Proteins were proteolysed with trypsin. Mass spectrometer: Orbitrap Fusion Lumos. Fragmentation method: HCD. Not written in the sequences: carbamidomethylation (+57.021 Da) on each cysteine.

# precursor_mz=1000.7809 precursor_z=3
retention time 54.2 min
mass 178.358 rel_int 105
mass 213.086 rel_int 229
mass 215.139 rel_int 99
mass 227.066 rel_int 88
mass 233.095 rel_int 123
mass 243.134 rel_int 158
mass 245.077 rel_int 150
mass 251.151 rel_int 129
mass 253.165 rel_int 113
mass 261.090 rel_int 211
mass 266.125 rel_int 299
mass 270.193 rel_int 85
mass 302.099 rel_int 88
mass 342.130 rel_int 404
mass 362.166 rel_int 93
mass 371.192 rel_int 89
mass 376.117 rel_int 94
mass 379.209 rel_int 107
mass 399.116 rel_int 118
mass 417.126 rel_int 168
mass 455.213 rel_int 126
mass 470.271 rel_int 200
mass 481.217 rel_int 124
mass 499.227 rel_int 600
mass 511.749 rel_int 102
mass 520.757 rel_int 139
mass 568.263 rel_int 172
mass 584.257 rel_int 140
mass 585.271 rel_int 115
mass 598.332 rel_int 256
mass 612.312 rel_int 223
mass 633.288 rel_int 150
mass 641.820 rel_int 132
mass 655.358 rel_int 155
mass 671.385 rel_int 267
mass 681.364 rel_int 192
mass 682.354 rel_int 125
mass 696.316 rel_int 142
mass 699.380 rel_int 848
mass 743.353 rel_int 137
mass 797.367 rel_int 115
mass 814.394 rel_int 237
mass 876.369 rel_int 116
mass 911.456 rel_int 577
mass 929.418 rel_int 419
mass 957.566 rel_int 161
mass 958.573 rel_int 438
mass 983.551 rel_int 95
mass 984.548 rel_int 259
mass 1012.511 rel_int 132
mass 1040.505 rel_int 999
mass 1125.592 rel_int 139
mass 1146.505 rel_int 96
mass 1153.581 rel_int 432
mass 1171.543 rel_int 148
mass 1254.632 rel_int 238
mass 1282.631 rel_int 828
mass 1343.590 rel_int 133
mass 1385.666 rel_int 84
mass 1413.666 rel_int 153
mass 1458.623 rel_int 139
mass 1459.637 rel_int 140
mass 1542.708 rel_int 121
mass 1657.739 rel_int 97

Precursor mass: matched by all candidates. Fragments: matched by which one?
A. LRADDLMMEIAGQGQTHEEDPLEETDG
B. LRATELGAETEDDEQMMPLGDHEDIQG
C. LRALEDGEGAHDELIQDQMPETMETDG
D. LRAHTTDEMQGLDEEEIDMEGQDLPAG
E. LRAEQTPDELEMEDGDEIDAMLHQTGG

Choice E, LRAEQTPDELEMEDGDEIDAMLHQTGG.

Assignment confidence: very strong, 99%
Annotation:
m/z 213.086: int(PD)
m/z 215.139: int(EL-CO)
m/z 227.066: int(DE-H2O)
m/z 233.095: int(EM-CO)
m/z 243.134: int(EL)
m/z 245.077: int(DE)
m/z 251.151: int(LH)
m/z 253.165: b2-NH3
m/z 261.090: int(EM)
m/z 266.125: int(HQ)
m/z 270.193: b2
m/z 302.099: int(EDG)
m/z 342.130: int(PDE)
m/z 362.166: y4
m/z 376.117: int(MED)
m/z 379.209: int(LHQ)
m/z 417.126: int(EDGD)
m/z 455.213: int(PDEL)
m/z 470.271: b4
m/z 481.217: y5-H2O
m/z 499.227: y5
m/z 511.749: b9-H2O++
m/z 520.757: b9++
m/z 584.257: int(PDELE)
m/z 598.332: b5
m/z 612.312: y6
m/z 641.820: b11++
m/z 671.385: a6
m/z 681.364: b6-H2O
m/z 682.354: b6-NH3
m/z 699.380: b6
m/z 743.353: y7
m/z 797.367: y8-NH3
m/z 814.394: y8
m/z 911.456: b8
m/z 929.418: y9
m/z 1012.511: a9
m/z 1040.505: b9
m/z 1125.592: a10
m/z 1153.581: b10
m/z 1171.543: y11
m/z 1254.632: a11
m/z 1282.631: b11
m/z 1343.590: y13
m/z 1385.666: a12
m/z 1413.666: b12
m/z 1458.623: y14
m/z 1459.637: y14 13C
m/z 1542.708: b13
m/z 1657.739: b14